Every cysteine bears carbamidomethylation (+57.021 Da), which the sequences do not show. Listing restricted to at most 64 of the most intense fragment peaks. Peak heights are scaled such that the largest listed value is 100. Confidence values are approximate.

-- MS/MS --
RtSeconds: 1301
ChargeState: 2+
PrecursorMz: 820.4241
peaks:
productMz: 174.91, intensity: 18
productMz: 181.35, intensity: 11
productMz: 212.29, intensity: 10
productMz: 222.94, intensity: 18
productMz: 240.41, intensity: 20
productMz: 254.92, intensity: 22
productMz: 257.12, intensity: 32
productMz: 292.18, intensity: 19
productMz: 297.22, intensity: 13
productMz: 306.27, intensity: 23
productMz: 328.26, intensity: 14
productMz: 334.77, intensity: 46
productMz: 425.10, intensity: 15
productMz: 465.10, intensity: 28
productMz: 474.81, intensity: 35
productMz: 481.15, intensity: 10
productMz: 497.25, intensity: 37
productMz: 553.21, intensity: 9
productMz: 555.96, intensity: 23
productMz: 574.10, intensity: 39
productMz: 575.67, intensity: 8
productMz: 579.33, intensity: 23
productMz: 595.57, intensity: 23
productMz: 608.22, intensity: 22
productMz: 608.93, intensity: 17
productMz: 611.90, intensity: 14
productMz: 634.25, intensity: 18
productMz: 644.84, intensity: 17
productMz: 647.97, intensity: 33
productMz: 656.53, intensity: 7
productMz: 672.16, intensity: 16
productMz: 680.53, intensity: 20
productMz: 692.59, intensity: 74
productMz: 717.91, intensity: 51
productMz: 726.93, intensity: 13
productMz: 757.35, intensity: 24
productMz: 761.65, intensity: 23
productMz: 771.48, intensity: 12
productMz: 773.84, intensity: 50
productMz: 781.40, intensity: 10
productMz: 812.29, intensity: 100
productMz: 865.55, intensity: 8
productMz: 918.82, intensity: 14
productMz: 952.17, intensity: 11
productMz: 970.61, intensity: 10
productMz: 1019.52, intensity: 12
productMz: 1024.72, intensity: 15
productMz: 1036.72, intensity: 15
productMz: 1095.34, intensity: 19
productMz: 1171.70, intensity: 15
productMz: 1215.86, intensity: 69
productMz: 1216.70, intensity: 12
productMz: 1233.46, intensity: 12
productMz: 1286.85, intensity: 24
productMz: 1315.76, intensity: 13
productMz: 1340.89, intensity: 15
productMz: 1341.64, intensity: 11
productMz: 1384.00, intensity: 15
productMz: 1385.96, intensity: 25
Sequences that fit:
1) QQPAPTVHTTTTTTR: 99%
Matched intensity: 25%
Cleavages seen: 7 of 14
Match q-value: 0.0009
Protein: WGxxGxxG-CTERM domain-containing protein (DR_1067, Q9RVG2)
Order taken from the database: P5-V7, T11-R15
Ions assigned: 579.33 is y5; 680.53 is y6; 781.40 is y7; 918.82 is y8; 1215.86 is y11; 1286.85 is y12; 1384.00 is y13; 692.59 is y13++; 257.12 is b2; 240.41 is b2-NH3; 595.57 is a6; 1216.70 is y11 13C

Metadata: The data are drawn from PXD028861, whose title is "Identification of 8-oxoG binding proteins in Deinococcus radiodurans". The sample was taken from Deinococcus radiodurans R1 = ATCC 13939 = DSM 20539. Sample conditions: strain: R1 (ATCC 13939); material: whole-cell lysate; genotype: wild type; treatment: 8-oxoG-modified RNA bait; medium: TGY; time: harvested at OD600 0.8; extract: RNA affinity pull-down eluate. The digestion used trypsin. Frag. method: HCD. The fragment scans are low resolution (about ±0.5 m/z).